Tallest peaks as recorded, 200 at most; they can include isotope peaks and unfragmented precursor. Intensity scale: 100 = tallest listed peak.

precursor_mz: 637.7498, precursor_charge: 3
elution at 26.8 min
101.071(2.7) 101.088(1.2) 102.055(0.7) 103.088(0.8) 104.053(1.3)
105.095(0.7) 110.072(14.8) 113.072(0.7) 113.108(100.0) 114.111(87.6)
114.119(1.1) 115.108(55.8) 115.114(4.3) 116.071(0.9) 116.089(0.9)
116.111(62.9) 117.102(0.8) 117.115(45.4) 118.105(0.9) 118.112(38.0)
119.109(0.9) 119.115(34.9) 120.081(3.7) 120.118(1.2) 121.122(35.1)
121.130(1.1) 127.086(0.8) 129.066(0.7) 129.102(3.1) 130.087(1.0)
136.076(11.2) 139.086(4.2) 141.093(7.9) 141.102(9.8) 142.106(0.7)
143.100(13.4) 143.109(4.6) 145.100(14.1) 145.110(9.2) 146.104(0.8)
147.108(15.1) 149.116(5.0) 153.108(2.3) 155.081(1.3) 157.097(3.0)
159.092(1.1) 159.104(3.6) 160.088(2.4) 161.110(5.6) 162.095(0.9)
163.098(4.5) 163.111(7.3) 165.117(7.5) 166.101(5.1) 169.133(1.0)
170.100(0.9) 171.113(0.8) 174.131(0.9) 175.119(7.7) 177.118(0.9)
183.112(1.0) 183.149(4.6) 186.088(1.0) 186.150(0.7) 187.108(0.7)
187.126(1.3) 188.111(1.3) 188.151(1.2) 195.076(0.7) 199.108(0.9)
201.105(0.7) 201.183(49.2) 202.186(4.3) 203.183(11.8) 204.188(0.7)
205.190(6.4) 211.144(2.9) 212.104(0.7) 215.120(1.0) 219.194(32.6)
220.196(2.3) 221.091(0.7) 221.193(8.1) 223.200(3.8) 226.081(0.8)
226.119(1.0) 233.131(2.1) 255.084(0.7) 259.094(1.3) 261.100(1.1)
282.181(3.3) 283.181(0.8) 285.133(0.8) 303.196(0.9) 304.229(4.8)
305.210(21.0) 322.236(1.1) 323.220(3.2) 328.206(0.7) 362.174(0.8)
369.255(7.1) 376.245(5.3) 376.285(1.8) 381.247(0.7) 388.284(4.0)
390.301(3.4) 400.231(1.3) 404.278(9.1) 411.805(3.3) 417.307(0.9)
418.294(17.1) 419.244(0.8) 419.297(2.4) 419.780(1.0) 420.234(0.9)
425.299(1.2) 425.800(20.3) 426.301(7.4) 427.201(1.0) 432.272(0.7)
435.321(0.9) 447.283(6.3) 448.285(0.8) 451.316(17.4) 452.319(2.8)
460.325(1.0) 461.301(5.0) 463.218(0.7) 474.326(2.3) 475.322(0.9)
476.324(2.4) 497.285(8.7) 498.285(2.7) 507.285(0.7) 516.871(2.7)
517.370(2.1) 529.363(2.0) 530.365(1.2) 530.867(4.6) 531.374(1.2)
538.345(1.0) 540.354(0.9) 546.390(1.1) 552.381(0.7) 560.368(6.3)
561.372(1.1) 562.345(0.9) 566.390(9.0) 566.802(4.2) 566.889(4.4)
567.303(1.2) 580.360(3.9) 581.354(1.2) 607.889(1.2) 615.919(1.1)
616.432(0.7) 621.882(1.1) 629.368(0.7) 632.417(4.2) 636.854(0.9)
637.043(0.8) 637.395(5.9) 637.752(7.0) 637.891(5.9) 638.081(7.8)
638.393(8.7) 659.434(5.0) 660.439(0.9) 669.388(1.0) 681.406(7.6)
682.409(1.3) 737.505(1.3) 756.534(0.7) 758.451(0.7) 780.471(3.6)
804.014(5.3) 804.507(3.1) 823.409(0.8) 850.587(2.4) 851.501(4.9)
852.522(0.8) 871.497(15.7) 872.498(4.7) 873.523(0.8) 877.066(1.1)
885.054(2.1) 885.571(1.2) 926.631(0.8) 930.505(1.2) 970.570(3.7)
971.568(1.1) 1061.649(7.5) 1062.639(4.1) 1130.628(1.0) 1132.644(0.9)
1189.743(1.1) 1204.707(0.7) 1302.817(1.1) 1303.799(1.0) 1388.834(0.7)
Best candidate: (+304.21)-LK(+304.21)PLAVTEK(+304.21) (very high)
PTMs: an iTRAQ 8-plex tag on the N-terminus, an iTRAQ 8-plex tag on K2 and an iTRAQ 8-plex tag on K9
Chemical formula: C67[13C]21H155N20[15N]3O22
Precursor mass error: -3.0 ppm
Observed mass: 1910.228 Da
Termini: one end was not made by the enzyme
Order not shown by the fragments: none
Fragment assignments: 102.055: immonium E; 113.108: tag reporter; 114.111: tag reporter; 114.119: tag reporter; 115.108: tag reporter; 115.114: tag reporter; 116.111: tag reporter; 117.102: tag reporter; 117.115: tag reporter; 118.105: tag reporter; 118.112: tag reporter; 119.109: tag reporter; 119.115: tag reporter; 120.118: tag reporter; 121.122: tag reporter; 305.210: intact tag; 390.301: a1; 418.294: b1; 419.297: b1 13C; 425.800: b2++; 426.301: b2++ 13C; 451.316: y1; 452.319: y1 13C; 474.326: b3++; 530.867: b4++; 562.345: y2-H2O; 566.390: b5++; 566.889: b5++ 13C; 580.360: y2; 615.919: b6++; 637.752: precursor+++; 638.081: precursor+++ 13C; 681.406: y3; 682.409: y3 13C; 780.471: y4; 850.587: b2; 851.501: y5; 1061.649: y7

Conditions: Organism of origin: Prorocentrum donghaiense. The sample: material: cells; medium: K medium in filtered seawater (30 psu); itraq mix: 19, 22, 25 and 28 °C, two biological replicates each. Protein cleavage by trypsin. Instrument = Q Exactive; fragmentation = HCD.